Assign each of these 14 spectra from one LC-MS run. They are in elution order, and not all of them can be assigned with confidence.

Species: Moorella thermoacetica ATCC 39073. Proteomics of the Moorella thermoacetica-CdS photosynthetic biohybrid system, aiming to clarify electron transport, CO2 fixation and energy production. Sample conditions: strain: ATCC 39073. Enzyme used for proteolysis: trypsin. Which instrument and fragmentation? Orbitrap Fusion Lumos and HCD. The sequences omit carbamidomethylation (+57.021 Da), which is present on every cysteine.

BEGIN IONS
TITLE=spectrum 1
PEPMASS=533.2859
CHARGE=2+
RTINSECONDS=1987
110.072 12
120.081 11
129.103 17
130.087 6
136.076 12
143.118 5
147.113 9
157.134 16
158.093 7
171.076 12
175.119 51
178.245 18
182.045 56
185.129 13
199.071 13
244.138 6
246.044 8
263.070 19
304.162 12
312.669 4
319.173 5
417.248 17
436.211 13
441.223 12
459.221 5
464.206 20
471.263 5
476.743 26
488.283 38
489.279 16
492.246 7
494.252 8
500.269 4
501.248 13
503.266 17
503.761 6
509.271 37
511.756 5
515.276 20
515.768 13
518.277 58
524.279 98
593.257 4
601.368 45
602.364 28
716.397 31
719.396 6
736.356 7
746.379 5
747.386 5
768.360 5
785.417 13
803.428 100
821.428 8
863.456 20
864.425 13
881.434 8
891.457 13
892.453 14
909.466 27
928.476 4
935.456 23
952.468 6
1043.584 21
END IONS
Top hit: IAQEIGLGSR, carrying a sodium ion in place of a proton (+21.982 Da) at an undetermined site (confidence 90%)
Peak labels: 157.134: a2, 158.093: y1-NH3, 175.119: y1, 185.129: b2, 244.138: y2-H2O, 319.173: y3, 441.223: y8++, 464.206: b4, 471.263: y5-H2O, 476.743: y9++, 489.279: y5, 524.279: precursor-H2O++, 602.364: y6, 736.356: y7-NH3, 863.456: a9, 864.425: y8-NH3, 881.434: y8, 891.457: b9, 892.453: b9 iso1, 935.456: y9-NH3

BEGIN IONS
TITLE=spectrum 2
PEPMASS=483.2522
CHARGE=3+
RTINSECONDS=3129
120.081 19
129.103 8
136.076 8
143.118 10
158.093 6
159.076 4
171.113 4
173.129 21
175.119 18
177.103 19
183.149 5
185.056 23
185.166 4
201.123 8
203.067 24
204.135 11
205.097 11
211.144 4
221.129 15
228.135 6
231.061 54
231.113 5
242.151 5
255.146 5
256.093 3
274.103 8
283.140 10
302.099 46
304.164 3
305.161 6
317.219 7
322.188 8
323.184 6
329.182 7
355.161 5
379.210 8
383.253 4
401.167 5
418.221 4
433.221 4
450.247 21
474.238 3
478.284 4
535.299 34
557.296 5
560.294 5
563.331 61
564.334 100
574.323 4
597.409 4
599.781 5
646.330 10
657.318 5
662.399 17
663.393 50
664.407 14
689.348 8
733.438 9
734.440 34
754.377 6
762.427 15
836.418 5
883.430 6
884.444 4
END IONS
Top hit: SIQPGQFDQEIGK picked at isotope +1 (confidence 80%)
Peak labels: 120.081: Imm-F, 129.103: y1-H2O, 173.129: a2, 201.123: b2, 204.135: y2, 317.219: y3, 329.182: b3, 557.296: y5-NH3, 574.323: y5, 689.348: y6, 836.418: y7

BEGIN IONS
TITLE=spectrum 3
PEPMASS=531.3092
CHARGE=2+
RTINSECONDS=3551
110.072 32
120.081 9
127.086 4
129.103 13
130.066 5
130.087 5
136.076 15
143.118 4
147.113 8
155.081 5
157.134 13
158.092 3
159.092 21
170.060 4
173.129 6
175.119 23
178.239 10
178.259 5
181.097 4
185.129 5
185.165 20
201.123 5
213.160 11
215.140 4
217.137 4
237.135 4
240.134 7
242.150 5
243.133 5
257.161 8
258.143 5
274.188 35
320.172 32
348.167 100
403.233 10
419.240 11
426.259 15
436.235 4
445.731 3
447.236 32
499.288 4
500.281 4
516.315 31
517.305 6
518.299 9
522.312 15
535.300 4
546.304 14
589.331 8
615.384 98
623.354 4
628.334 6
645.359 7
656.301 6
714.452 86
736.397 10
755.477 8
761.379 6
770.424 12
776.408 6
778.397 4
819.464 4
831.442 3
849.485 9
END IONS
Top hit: LN[Ammonia-loss]HVVLEVR (confidence 75%)
Peak labels: 110.072: Imm-H, 158.092: y1-NH3, 175.119: y1, 185.165: internal-VL-CO, 213.160: internal-VL, 215.140: internal-LE-CO, 237.135: internal-HV, 243.133: internal-LE, 257.161: y2-NH3, 274.188: y2, 320.172: a3, 348.167: b3, 403.233: y3, 419.240: a4, 426.259: y7++, 447.236: b4, 499.288: y4-NH3, 516.315: y4, 546.304: b5, 615.384: y5, 714.452: y6, 770.424: b7-H2O

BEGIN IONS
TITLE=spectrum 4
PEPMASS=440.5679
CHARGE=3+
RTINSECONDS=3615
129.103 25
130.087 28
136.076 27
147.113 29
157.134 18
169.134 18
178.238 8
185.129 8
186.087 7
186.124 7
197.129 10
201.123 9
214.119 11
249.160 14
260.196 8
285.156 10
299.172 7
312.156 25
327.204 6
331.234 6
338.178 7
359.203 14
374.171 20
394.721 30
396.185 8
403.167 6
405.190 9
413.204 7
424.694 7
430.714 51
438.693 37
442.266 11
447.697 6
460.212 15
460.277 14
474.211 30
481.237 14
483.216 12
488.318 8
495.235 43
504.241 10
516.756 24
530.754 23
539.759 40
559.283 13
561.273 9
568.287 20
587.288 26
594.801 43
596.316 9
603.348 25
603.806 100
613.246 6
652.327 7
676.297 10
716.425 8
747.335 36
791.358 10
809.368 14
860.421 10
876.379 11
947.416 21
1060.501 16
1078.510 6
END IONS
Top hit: IANVIPVDEAIK with a calcium ion in place of two protons (+37.947 Da); the site is not settled (confidence 90%)
Peak labels: 129.103: y1-H2O, 130.087: y1-NH3, 147.113: y1, 157.134: a2, 185.129: b2, 260.196: y2, 285.156: internal-ANV, 299.172: b3, 327.204: internal-NVI, 331.234: y3, 396.185: y7-H2O++, 405.190: y7++, 442.266: y4-H2O, 460.277: y4, 559.283: y10-H2O++, 568.287: y10++, 594.801: y11-H2O++, 603.806: y11++, 613.246: y5, 791.358: y7-H2O, 809.368: y7, 860.421: b8, 1060.501: b10

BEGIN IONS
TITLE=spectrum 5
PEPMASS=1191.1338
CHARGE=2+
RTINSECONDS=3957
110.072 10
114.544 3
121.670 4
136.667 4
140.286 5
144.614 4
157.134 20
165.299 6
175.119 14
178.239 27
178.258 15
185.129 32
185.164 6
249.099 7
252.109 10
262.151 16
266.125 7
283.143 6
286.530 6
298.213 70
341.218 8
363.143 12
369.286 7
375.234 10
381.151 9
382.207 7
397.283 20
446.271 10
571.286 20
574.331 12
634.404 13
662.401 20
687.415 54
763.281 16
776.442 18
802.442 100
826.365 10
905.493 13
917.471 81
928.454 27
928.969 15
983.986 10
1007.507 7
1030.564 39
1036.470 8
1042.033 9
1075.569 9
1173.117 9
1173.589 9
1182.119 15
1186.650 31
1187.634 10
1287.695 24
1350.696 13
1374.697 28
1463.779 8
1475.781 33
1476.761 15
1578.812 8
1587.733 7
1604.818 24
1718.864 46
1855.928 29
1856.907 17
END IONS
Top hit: AILVQHNETSTGVLN[Deamidated]DIQAISR picked at isotope +1 (confidence 90%)
Peak labels: 110.072: Imm-H, 157.134: a2, 175.119: y1, 185.129: b2, 252.109: internal-HN, 262.151: y2, 266.125: internal-QH, 298.213: b3, 341.218: internal-LVQ, 363.143: internal-HNE-H2O, 369.286: a4, 375.234: y3, 381.151: internal-HNE, 397.283: b4, 446.271: y4, 574.331: y5, 634.404: a6, 662.401: b6, 687.415: y6, 776.442: b7, 802.442: y7, 905.493: b8, 917.471: y8, 928.454: y17++, 983.986: y18-NH3++, 1030.564: y9, 1042.033: y19++, 1075.569: b10-H2O, 1182.119: precursor-NH3++, 1186.650: y11, 1287.695: y12, 1350.696: b13, 1374.697: y13, 1463.779: b14, 1475.781: y14, 1578.812: b15, 1604.818: y15, 1718.864: y16, 1855.928: y17

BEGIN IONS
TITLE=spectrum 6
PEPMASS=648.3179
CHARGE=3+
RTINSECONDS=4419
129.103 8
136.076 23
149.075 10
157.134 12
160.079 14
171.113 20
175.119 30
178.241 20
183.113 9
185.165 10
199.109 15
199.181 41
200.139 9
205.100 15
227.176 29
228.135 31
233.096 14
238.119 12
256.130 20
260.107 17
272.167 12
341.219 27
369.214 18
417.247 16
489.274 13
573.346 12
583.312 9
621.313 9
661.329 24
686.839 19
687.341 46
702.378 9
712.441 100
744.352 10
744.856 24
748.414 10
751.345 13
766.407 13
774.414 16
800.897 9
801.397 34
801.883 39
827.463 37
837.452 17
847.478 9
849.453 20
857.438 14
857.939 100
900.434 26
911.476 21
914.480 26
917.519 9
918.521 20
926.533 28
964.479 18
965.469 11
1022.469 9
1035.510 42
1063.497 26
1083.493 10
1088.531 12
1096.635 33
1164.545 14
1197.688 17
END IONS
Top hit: INITMEAMQHLGN[Deamidated]NTVR (confidence 90%); alternatively INITMEAMQHLGNN[Deamidated]TVR (confidence 5%)
Peak labels (best match): 175.119: y1, 200.139: a2, 228.135: b2, 341.219: b3, 489.274: y4, 621.313: y11++, 661.329: y6, 751.345: y13++, 774.414: y7, 801.883: y14++, 911.476: y8

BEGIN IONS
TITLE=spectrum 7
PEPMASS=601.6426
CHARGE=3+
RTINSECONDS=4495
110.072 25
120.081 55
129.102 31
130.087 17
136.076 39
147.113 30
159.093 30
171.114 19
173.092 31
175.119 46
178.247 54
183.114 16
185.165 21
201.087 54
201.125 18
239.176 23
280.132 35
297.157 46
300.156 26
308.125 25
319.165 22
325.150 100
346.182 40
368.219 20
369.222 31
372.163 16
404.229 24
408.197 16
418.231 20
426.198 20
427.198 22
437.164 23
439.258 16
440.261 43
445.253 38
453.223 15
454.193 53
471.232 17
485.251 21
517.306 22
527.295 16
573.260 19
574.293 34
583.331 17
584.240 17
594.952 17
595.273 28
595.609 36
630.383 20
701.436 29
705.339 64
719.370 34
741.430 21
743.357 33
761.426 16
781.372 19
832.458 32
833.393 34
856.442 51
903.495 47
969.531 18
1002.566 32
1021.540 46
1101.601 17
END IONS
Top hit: AAQMEHIPYMLVVGDK picked at isotope +1 (confidence 90%)
Peak labels: 110.072: Imm-H, 129.102: y1-H2O, 130.087: y1-NH3, 136.076: Imm-Y, 147.113: y1, 319.165: y3, 418.231: y4, 517.306: y5, 630.383: y6, 761.426: y7, 781.372: b7, 1021.540: y9

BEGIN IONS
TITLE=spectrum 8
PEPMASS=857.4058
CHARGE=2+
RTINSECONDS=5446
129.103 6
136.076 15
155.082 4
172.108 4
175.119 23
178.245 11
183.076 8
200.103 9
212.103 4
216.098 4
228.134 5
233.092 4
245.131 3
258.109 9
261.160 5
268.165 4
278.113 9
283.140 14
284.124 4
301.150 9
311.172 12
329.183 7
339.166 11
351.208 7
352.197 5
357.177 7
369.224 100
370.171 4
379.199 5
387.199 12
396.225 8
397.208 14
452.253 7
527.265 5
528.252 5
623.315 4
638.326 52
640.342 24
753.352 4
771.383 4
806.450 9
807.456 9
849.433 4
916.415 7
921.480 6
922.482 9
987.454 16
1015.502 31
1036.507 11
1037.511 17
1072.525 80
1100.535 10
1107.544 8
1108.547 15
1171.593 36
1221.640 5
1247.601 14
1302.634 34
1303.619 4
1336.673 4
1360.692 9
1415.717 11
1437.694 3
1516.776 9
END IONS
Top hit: YNTDLAN[Deamidated]DFGNLLSR (confidence 65%)
Peak labels: 136.076: Imm-Y, 175.119: y1, 278.113: b2, 806.450: y7, 921.480: y8, 1036.507: y9, 1107.544: y10

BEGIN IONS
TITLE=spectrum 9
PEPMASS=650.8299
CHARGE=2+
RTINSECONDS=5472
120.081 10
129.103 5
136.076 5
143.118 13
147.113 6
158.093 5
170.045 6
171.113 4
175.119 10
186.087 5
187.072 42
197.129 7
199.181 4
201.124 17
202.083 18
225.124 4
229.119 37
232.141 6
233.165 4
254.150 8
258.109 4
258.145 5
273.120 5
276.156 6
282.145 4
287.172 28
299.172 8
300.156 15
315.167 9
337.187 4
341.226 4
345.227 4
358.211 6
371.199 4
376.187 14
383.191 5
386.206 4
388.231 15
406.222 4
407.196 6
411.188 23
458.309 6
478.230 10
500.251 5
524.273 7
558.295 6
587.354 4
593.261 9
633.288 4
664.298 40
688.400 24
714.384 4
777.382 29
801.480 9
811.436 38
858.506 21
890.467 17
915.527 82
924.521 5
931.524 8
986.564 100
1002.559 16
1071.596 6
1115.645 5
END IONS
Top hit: EIGE[Dehydrated]LIADAMEK (confidence 85%)
Peak labels: 129.103: y1-H2O, 147.113: y1, 225.124: b2-H2O, 258.109: internal-ADA, 258.145: y2-H2O, 276.156: y2, 282.145: b3-H2O, 300.156: b3, 383.191: a4, 407.196: y3, 411.188: b4, 478.230: y4, 524.273: b5, 593.261: y5, 664.298: y6, 777.382: y7, 890.467: y8

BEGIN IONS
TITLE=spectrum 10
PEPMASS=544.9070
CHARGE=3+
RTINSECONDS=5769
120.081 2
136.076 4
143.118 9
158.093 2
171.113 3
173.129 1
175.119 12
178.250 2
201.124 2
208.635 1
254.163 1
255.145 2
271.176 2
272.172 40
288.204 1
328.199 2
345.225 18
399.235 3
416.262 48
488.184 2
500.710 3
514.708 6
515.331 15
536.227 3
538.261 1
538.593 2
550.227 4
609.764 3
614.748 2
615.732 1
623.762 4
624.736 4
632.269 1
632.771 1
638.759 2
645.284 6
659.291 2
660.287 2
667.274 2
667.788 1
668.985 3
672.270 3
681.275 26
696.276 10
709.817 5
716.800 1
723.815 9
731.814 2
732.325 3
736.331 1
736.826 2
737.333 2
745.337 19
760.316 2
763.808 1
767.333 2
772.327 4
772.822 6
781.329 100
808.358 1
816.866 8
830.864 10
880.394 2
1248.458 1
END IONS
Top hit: LSADFVMPEAFDPR + a calcium ion in place of two protons (+37.947 Da) (site open) (confidence 90%)
Peak labels: 120.081: Imm-F, 158.093: y1-NH3, 173.129: a2, 175.119: y1, 201.124: b2, 254.163: y2-H2O, 255.145: y2-NH3, 272.172: y2, 550.227: y9++, 623.762: y10++, 672.270: y11-H2O++, 681.275: y11++, 716.800: y12++, 760.316: y13++

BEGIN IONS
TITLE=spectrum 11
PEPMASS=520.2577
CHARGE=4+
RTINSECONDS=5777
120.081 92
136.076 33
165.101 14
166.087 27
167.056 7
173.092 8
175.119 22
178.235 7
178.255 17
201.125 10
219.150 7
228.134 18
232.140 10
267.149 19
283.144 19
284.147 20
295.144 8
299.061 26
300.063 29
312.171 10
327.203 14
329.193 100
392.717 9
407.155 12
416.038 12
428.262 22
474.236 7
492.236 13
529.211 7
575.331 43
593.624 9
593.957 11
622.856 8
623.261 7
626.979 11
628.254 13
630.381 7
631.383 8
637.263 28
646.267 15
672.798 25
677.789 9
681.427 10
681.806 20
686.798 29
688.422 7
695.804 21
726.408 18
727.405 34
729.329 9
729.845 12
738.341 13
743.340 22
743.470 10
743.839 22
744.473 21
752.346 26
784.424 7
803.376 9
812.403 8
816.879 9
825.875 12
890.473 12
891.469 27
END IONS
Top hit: EAVAEHGPIDFSVIFVPGR + a potassium ion in place of a proton (+37.956 Da) (site open) (confidence 90%)
Peak labels: 120.081: Imm-F, 165.101: y3++, 173.092: a2, 175.119: y1, 232.140: y2, 312.171: y3-NH3, 329.193: y3, 428.262: y4, 575.331: y5, 593.624: y16+++, 593.957: y16+++ iso1, 637.263: b12-H2O++, 646.267: b12++, 686.798: b13-H2O++, 688.422: y6, 695.804: b13++, 743.340: b14-H2O++, 743.839: b14-H2O++ iso1, 752.346: b14++, 816.879: b15-H2O++, 825.875: b15++

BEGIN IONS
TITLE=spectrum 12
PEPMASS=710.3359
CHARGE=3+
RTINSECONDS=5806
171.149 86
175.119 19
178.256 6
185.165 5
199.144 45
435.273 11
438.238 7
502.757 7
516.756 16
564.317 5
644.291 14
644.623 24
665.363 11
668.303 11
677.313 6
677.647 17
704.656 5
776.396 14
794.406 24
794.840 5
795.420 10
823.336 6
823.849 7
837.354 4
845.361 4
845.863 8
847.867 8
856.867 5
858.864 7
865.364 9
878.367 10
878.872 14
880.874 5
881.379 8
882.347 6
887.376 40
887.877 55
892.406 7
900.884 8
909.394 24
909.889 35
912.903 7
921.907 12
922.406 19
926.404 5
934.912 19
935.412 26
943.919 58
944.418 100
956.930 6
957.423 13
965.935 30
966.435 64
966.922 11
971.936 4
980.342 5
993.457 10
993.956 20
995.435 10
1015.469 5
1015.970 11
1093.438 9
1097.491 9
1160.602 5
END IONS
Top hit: VVLGAGPTAVEMGDETELFR and a calcium ion in place of two protons (+37.947 Da), position not fixed by the fragments (confidence 90%)
Peak labels: 171.149: a2, 175.119: y1, 199.144: b2, 435.273: y3, 564.317: y4, 644.291: y18+++, 644.623: y18+++ iso1, 665.363: y5, 677.313: y19+++, 704.656: precursor-NH3+++, 776.396: y6-H2O, 794.406: y6, 845.361: y15++, 845.863: y15++ iso1, 880.874: y16++, 881.379: y16++ iso1, 892.406: y7-NH3, 900.884: y17-NH3++, 909.394: y17++, 909.889: y17++ iso1, 956.930: y18-H2O++, 957.423: y18-NH3++, 965.935: y18++, 966.435: y18++ iso1, 1015.469: y19++, 1015.970: y19++ iso1, 1097.491: y9

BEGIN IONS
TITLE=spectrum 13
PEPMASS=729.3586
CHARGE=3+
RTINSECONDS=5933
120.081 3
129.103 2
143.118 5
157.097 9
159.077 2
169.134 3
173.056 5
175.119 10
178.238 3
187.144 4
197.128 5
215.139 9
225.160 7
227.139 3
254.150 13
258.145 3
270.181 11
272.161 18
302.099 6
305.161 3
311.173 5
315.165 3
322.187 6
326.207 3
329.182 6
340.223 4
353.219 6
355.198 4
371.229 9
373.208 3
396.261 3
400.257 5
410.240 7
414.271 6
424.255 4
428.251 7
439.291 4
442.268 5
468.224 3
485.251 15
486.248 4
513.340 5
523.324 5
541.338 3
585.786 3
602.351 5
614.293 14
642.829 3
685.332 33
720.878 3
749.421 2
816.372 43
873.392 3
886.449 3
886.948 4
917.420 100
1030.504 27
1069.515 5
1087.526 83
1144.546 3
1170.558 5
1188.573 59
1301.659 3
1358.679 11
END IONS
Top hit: GDELPVSTFTPDGVFPVGTTK, carrying a sodium ion in place of a proton (+21.982 Da) at an undetermined site (confidence 35%)
Peak labels: 120.081: Imm-F, 129.103: y1-H2O, 173.056: b2, 302.099: b3, 602.351: y6, 749.421: y7, 886.449: y17++, 886.948: y17++ iso1, 1144.546: b11

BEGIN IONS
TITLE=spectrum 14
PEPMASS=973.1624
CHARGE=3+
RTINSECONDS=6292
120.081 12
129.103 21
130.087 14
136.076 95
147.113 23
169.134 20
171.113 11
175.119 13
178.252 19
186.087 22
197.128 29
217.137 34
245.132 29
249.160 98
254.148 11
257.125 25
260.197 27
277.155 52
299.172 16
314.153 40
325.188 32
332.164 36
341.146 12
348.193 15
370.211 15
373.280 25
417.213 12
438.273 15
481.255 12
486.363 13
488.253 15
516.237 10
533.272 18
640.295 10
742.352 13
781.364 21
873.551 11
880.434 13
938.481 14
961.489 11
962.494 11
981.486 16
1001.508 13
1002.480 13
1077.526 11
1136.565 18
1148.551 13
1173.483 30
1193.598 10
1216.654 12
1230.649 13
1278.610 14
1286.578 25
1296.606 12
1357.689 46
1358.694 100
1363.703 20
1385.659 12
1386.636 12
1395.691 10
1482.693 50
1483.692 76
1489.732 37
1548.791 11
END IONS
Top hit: YLANALGVNPENIYFNNDTQSAILLK + a sodium ion in place of a proton (+21.982 Da) (site open) (confidence 90%)
Peak labels: 120.081: Imm-F, 129.103: y1-H2O, 130.087: y1-NH3, 136.076: Imm-Y, 147.113: y1, 249.160: a2, 257.125: internal-ANA, 260.197: y2, 277.155: b2, 299.172: internal-LAN, 348.193: b3, 370.211: internal-LANA, 373.280: y3, 486.363: y4, 533.272: b5, 1001.508: y17++, 1136.565: y20++, 1216.654: y11, 1278.610: b12